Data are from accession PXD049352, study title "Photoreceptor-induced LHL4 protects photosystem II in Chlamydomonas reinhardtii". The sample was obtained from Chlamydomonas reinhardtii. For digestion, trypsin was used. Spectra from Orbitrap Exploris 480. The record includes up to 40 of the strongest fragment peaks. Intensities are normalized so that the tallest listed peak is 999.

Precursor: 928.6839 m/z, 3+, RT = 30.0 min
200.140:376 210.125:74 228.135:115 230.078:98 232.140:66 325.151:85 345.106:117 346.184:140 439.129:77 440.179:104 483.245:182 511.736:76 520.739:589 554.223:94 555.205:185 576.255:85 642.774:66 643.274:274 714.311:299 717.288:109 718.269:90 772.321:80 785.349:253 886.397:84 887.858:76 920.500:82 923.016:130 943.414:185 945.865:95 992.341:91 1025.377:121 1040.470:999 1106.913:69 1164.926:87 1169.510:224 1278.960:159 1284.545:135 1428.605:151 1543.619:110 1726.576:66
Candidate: QVNDDYC[+57.0215]DC[+57.0215]ADGSDEPGTAAC[+57.0215]HNGR, near certain
PTMs: carbamidomethylation on C7, carbamidomethylation on C9 and carbamidomethylation on C21
Monoisotopic mass: 2783.0242 Da
Backbone bonds with an ion: 17 of 24
From protein: Glucosidase 2 subunit beta (CHLRE_17g725350v5, A0A2K3CQK9)
Location: 54-78
Peak annotations: 232.140 = y2, 346.184 = y3, 483.245 = y4, 643.274 = y5, 714.311 = y6, 785.349 = y7, 886.397 = y8, 943.414 = y9, 1040.470 = y10, 520.739 = y10++, 1169.510 = y11, 1284.545 = y12, 642.774 = y12++, 1428.605 = y14, 1543.619 = y15, 772.321 = y15++, 887.858 = y17++, 1025.377 = y19++, 1106.913 = y20++, 1278.960 = y23++, 228.135 = b2, 511.736 = y10-H2O++, 576.255 = y11-H2O++, 210.125 = b2-H2O, 325.151 = b3-NH3, 440.179 = b4-NH3, 554.223 = b5-H2O, 555.205 = b5-NH3, 717.288 = b6-H2O, 718.269 = b6-NH3, 992.341 = b8-H2O, 1726.576 = b15-H2O, 200.140 = a2, 923.016 = precursor-NH3+++, 230.078 = internal ND, 345.106 = internal NDD, 439.129 = internal DYC[+57.0215]